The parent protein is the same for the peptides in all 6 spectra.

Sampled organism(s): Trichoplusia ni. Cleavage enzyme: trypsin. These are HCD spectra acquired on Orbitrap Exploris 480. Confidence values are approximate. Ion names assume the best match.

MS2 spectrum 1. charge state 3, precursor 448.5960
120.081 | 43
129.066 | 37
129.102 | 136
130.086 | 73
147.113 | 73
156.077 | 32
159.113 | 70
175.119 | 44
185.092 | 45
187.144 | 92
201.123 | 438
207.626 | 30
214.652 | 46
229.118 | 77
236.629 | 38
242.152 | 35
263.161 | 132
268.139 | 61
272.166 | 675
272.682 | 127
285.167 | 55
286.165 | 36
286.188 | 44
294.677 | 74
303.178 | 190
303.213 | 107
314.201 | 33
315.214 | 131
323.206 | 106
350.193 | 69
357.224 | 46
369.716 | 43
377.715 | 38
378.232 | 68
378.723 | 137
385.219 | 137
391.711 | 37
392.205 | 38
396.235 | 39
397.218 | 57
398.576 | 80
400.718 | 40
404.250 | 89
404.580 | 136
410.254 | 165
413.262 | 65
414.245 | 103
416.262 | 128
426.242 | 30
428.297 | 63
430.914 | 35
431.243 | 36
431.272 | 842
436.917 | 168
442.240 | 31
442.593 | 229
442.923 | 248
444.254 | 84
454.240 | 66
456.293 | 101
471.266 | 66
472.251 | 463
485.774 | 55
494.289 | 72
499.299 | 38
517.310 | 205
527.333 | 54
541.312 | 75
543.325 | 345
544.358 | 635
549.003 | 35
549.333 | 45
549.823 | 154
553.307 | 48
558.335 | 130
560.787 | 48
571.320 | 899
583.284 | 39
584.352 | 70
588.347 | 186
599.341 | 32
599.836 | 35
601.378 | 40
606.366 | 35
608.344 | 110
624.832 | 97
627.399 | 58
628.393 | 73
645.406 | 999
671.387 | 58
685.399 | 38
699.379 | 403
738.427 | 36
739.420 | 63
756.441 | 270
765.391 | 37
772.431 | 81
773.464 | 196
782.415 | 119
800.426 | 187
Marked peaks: y1 +K at 147.11; y2 +R at 303.21; y3 +Q at 431.27; y4 +L at 544.36; y4++ at 272.68; y5 +T at 645.41; y5++ at 323.21; y6 +Q at 773.46; y9++ +RSV at 558.34; y10+++ +L at 410.25; b2 +DL at 229.12; b3 +R at 385.22; b4 +S at 472.25; b4++ at 236.63; b5 +V at 571.32; b5++ at 286.17; b6 +Q at 699.38; b6++ at 350.19; b7 +T at 800.43; b7++ at 400.72; b10++ +LQR at 599.34; y1-H2O at 129.10; y1-NH3 at 130.09; y2-NH3 at 286.19; y3-H2O at 413.26; y3-NH3 at 414.25; y3-NH3++ at 207.63; y4-NH3 at 527.33; y5-H2O at 627.40; y5-H2O++ at 314.20; y6-NH3 at 756.44; y6-H2O++ at 378.23; y6-NH3++ at 378.72; y9-H2O++ at 549.33; y9-NH3++ at 549.82; y10-NH3++ at 606.37; b4-H2O at 454.24; b5-H2O at 553.31; b7-H2O at 782.42; b7-H2O++ at 391.71; b7-NH3++ at 392.21; a2 at 201.12; a3 at 357.22; a4 at 444.25; a5 at 543.33; a6 at 671.39; a7 at 772.43; parent-H2O+++ at 442.59; parent-NH3+++ at 442.92; internal LQ at 242.15; internal QR at 285.17; internal LRSV at 456.29; internal RSVQ at 471.27; internal TLQR at 499.30
Plausible peptides:
1. DLRSVQTLQRK 0.99

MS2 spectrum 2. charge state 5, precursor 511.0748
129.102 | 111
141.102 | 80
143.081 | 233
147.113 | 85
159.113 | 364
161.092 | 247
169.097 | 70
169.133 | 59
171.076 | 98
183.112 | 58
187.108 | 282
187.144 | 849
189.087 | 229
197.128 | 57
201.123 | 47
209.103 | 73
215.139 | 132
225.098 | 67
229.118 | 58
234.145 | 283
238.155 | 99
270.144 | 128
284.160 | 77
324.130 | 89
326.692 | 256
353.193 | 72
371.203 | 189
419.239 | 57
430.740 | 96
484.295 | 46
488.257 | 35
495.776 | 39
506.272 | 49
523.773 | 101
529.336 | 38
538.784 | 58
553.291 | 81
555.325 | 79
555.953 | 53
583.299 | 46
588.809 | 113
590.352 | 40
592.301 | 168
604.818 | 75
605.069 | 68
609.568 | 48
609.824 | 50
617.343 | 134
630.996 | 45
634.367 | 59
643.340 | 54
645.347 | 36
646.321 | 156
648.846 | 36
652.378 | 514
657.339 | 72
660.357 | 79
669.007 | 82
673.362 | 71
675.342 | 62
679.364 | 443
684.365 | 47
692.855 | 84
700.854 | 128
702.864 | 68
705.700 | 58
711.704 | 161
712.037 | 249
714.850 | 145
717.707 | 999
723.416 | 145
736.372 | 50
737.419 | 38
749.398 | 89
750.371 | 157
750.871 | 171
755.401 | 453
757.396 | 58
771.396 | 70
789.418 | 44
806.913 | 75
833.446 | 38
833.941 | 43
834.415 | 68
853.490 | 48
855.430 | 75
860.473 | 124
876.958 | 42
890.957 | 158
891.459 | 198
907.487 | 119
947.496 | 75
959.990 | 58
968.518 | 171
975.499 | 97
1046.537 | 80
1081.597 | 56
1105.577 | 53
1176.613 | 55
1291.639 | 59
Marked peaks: y1 +K at 147.11; y2 +S at 234.15; y3 +H at 371.20; y5 +AI at 555.33; y6 +P at 652.38; y6++ at 326.69; y7 +A at 723.42; y8 +H at 860.47; y8++ at 430.74; y9 +D at 975.50; y9++ at 488.26; y10 +A at 1046.54; y10++ at 523.77; y11++ +H at 592.30; y12++ +I at 648.85; y13++ +A at 684.37; y18+++ at 617.34; y19+++ +E at 660.36; y20+++ +G at 679.36; y21+++ +D at 717.71; y22+++ +L at 755.40; b2 +VS at 187.11; y1-H2O at 129.10; y3-H2O at 353.19; y6-H2O at 634.37; y11-H2O++ at 583.30; b2-H2O at 169.10; b3-H2O at 270.14; a2 at 159.11; internal AA at 143.08; internal ST-CO at 161.09; internal ST-H2O at 171.08; internal TL-CO at 187.14; internal ST at 189.09; internal TL-H2O at 197.13; internal LD-CO at 201.12; internal HA at 209.10; internal TL at 215.14; internal HS at 225.10; internal LD at 229.12; internal HAD at 324.13; internal PAIH at 419.24; internal PAIHS at 506.27
Plausible peptides:
1. VSTLDGEAARLAAIHADHAPAIHSK 0.99

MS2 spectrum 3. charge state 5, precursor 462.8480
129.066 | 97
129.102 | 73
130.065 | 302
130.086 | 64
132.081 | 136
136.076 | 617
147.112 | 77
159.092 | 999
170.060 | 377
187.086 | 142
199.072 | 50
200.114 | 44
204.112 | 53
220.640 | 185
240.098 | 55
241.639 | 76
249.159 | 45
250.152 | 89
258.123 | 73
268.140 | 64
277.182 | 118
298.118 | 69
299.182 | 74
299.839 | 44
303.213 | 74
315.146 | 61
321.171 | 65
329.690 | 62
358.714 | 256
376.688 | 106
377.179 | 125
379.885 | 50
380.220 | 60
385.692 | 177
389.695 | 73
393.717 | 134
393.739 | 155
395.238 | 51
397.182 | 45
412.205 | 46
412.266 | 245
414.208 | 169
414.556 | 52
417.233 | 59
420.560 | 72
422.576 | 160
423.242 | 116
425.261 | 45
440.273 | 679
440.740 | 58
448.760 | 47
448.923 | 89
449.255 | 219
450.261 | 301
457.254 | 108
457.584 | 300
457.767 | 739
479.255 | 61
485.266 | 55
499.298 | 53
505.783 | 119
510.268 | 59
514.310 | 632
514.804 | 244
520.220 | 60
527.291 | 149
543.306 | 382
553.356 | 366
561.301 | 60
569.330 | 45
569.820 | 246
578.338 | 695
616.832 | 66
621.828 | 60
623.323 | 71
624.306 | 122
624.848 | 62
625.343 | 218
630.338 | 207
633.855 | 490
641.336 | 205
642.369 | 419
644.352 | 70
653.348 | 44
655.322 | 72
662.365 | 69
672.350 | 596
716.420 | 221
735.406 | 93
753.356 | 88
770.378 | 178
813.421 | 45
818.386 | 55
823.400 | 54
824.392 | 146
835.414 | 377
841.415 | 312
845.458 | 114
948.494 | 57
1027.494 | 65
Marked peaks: y1 +K at 147.11; y2 +R at 303.21; y7++ at 393.74; y8++ +Q at 457.77; y9++ +L at 514.31; y10++ +Q at 578.34; y11++ +Q at 642.37; y12++ +W at 735.41; b3 +QRE at 414.21; b4 +I at 527.29; b5 +N at 641.34; b5++ at 321.17; b6 +E at 770.38; b6++ at 385.69; b7 +A at 841.42; b8 +W at 1027.49; y1-H2O at 129.10; y1-NH3 at 130.09; y8-NH3++ at 449.26; y10-NH3++ at 569.82; y11-NH3++ at 633.86; b2-NH3 at 268.14; b3-NH3 at 397.18; b4-NH3 at 510.27; b5-H2O at 623.32; b5-NH3 at 624.31; b6-NH3 at 753.36; b6-H2O++ at 376.69; b6-NH3++ at 377.18; b7-H2O at 823.40; b7-NH3 at 824.39; b7-H2O++ at 412.21; a4 at 499.30; a7 at 813.42; internal AW at 258.12; internal ARA at 299.18; internal WQ at 315.15; imm(W) at 159.09
Plausible peptides:
1. QREINEAWQQLQARANARK 0.99

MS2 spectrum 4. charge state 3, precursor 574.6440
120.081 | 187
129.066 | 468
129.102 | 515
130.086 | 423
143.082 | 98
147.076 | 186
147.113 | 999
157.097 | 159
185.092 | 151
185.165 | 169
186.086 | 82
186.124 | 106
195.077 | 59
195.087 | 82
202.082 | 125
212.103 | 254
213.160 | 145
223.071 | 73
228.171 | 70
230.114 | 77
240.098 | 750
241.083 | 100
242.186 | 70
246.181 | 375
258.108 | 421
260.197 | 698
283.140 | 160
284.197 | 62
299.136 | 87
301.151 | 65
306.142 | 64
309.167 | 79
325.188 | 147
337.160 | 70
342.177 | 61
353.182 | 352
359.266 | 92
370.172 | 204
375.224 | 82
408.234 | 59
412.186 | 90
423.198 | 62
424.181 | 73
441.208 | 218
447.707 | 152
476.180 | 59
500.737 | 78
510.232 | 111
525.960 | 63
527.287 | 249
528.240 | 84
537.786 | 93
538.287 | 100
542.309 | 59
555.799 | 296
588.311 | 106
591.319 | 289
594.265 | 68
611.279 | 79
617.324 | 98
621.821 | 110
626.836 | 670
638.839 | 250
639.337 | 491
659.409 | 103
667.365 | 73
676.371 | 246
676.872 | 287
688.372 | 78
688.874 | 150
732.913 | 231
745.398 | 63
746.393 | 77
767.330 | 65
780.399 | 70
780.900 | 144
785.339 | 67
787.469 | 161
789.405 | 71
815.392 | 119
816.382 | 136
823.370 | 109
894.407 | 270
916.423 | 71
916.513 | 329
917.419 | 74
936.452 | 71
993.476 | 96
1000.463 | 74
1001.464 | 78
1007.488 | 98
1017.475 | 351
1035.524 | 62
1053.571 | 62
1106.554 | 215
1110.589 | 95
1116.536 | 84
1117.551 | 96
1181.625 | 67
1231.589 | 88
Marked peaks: y1 +K at 147.11; y2 +V at 246.18; y3 +I at 359.27; y6 +TQA at 659.41; y7 +Q at 787.47; y8 +E at 916.51; y9 +H at 1053.57; y9++ at 527.29; y10 +G at 1110.59; y10++ at 555.80; y11 +A at 1181.63; y11++ at 591.32; y12++ +A at 626.84; y13++ +V at 676.37; y14++ +L at 732.91; b2 +EQ at 258.11; y1-H2O at 129.10; y1-NH3 at 130.09; y2-H2O at 228.17; y13-H2O++ at 667.37; b2-H2O at 240.10; b2-NH3 at 241.08; b3-H2O at 353.18; a2 at 230.11; internal TQA-H2O at 283.14; internal LVA at 284.20; internal TQA at 301.15; internal AAGH at 337.16; y13++ iso1 at 676.87
Plausible peptides:
1. EQLVAAGHEQTQAIVK 0.99

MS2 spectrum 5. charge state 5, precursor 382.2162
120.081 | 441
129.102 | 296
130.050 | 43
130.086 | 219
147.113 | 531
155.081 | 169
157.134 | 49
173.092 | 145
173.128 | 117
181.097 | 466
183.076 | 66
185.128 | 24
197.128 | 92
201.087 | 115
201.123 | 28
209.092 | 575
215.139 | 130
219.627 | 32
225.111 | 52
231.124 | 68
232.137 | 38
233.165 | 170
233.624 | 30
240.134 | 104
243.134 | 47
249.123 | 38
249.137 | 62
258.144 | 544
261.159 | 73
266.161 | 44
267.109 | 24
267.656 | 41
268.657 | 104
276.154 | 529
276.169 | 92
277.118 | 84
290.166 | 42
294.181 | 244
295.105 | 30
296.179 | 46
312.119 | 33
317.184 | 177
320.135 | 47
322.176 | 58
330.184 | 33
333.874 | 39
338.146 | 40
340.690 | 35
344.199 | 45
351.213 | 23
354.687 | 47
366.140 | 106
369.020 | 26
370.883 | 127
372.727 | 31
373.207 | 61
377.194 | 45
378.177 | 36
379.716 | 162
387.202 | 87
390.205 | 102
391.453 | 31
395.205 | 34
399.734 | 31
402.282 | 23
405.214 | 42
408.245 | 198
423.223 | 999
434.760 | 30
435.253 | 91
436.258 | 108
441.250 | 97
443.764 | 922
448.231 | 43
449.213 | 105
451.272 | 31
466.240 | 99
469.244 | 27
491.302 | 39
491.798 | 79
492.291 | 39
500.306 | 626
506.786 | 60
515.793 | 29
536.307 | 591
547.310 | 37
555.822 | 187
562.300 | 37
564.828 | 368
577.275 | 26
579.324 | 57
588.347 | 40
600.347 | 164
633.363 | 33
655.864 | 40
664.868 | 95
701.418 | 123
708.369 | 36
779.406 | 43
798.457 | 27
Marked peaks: y1 +K at 147.11; y3 +RV at 402.28; y5 +GE at 588.35; y6++ +R at 372.73; y7++ +A at 408.25; y8++ +A at 443.76; y8+++ at 296.18; y9++ +L at 500.31; y9+++ at 333.87; y10++ +E at 564.83; y11++ +A at 600.35; y12++ +E at 664.87; b2 +KH at 266.16; b3 +E at 395.21; b4 +A at 466.24; b4++ at 233.62; b5 +L at 579.32; b5++ at 290.17; b6 +E at 708.37; b6++ at 354.69; b7 +A at 779.41; b7++ at 390.21; y1-H2O at 129.10; y1-NH3 at 130.09; y7-NH3 at 798.46; y7-NH3++ at 399.73; y8-H2O++ at 434.76; y8-NH3++ at 435.25; y9-H2O++ at 491.30; y9-NH3++ at 491.80; y10-H2O++ at 555.82; y12-H2O++ at 655.86; b2-NH3 at 249.14; b3-H2O at 377.19; b3-NH3 at 378.18; b4-H2O at 448.23; b4-NH3 at 449.21; b4-NH3++ at 225.11; b5-NH3 at 562.30; internal HEA-H2O at 320.14; internal HEA at 338.15
Plausible peptides:
1. KHEALEAELAARGERVK 0.99

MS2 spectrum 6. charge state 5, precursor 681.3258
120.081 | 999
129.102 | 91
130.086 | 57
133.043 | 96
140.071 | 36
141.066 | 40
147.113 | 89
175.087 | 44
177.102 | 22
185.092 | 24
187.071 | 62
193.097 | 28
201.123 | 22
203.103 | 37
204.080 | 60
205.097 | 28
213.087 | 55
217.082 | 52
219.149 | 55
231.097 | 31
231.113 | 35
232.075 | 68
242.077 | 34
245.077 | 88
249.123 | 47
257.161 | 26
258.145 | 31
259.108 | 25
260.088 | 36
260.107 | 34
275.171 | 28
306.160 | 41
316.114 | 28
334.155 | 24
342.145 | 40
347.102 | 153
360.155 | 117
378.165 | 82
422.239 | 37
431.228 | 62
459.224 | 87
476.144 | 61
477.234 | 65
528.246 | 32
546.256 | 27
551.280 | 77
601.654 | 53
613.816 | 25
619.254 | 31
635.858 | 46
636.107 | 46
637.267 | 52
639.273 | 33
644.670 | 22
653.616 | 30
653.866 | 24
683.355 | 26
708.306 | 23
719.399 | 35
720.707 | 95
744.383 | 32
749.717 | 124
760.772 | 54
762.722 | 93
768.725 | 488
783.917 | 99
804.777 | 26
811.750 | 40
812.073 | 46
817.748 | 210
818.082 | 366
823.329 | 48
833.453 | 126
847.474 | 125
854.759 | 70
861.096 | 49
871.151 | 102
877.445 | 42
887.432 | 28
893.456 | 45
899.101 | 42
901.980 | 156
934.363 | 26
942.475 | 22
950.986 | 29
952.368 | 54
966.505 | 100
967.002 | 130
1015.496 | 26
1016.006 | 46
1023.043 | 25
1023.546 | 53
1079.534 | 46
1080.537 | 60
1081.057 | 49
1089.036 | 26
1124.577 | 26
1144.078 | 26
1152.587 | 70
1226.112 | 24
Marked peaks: y1 +K at 147.11; y2 +Q at 275.17; y3 +F at 422.24; y4 +E at 551.28; y11++ at 719.40; y12++ +E at 783.92; y13++ +V at 833.45; y14++ +H at 901.98; y14+++ at 601.65; y15++ +E at 966.51; y15+++ at 644.67; y16++ +L at 1023.04; y17+++ +D at 720.71; y18+++ +S at 749.72; y19++ +G at 1152.59; y19+++ at 768.73; y20++ +F at 1226.11; y20+++ at 817.75; y22+++ +DE at 899.10; b2 +ET at 231.10; b3 +F at 378.17; b4 +V at 477.23; b5 +C[Carbamidomethyl] at 637.27; b6 +A at 708.31; b7 +D at 823.33; b8 +E at 952.37; y1-H2O at 129.10; y1-NH3 at 130.09; y2-H2O at 257.16; y2-NH3 at 258.15; y19-NH3++ at 1144.08; b2-H2O at 213.09; b3-H2O at 360.16; b4-H2O at 459.22; b5-H2O at 619.25; b8-H2O at 934.36; a2 at 203.10; internal FG-CO at 177.10; internal AD at 187.07; internal C[Carbamidomethyl]A-CO at 204.08; internal FG at 205.10; internal DE-CO at 217.08; internal TF-H2O at 231.11; internal C[Carbamidomethyl]A at 232.08; internal GSD-H2O at 242.08; internal DE at 245.08; internal TF at 249.12; internal GSD at 260.09; internal VC[Carbamidomethyl] at 260.11; internal ADE at 316.11; internal C[Carbamidomethyl]AD at 347.10; internal C[Carbamidomethyl]ADE at 476.14; imm(F) at 120.08; imm(C(cam)) at 133.04; y20+++ iso1 at 818.08; y15++ iso1 at 967.00; y16++ iso1 at 1023.55
Plausible peptides:
1. ETFVC[Carbamidomethyl]ADEFGSDLEHVEVLQRKFDEFQK 0.99

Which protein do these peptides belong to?
Spectrin alpha chain isoform X1 (LOC113494614, A0A7E5VKL6).